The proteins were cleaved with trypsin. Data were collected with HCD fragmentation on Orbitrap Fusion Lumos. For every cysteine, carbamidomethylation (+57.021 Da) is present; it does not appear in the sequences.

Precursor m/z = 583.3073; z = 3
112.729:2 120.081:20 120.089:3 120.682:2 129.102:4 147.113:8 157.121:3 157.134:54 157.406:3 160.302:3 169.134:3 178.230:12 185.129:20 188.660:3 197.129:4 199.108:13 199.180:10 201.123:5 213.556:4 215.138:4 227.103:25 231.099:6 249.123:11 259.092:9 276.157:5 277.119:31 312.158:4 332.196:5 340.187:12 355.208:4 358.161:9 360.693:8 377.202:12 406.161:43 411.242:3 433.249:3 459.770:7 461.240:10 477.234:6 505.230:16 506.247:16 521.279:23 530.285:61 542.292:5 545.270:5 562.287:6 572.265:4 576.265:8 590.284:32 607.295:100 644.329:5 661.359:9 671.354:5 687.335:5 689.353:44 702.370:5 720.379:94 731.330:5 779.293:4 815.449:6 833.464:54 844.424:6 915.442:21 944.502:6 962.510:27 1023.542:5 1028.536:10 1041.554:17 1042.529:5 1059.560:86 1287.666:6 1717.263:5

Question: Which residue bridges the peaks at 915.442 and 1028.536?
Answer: Delta = 113.094; match: leucine or isoleucine (L/I) (residue mass 113.084).

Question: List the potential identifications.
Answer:
- ALFEEVPELLTETEK, probability 99%

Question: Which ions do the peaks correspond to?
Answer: 147.11 y1 | 276.16 y2 | 377.20 y3 | 506.25 y4 | 607.30 y5 | 720.38 y6 | 360.69 y6(2+) | 833.46 y7 | 962.51 y8 | 1059.56 y9 | 530.29 y9(2+) | 1287.67 y11 | 185.13 b2 | 332.20 b3 | 461.24 b4 | 590.28 b5 | 689.35 b6 | 915.44 b8 | 1028.54 b9 | 129.10 y1-18 | 702.37 y6-18 | 815.45 y7-18 | 944.50 y8-18 | 1041.55 y9-18 | 1042.53 y9-17 | 521.28 y9-18(2+) | 157.13 a2 | 562.29 a5 | 661.36 a6 | 169.13 int. VP-28 | 197.13 int. VP | 199.11 int. PE-28 | 215.14 int. LT | 227.10 int. PE | 231.10 int. TE | 249.12 int. FE-28 | 259.09 int. EE | 277.12 int. FE | 340.19 int. PEL | 358.16 int. EEV | 406.16 int. FEE | 505.23 int. FEEV | 120.08 F immonium

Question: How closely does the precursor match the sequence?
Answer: That is an error of +4.2 ppm, since the calculated m/z is 583.3049.

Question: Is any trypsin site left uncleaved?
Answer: None present.

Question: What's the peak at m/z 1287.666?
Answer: m/z 1287.666 = y11; the last 11 residues (EVPELLTETEK), charge 1+.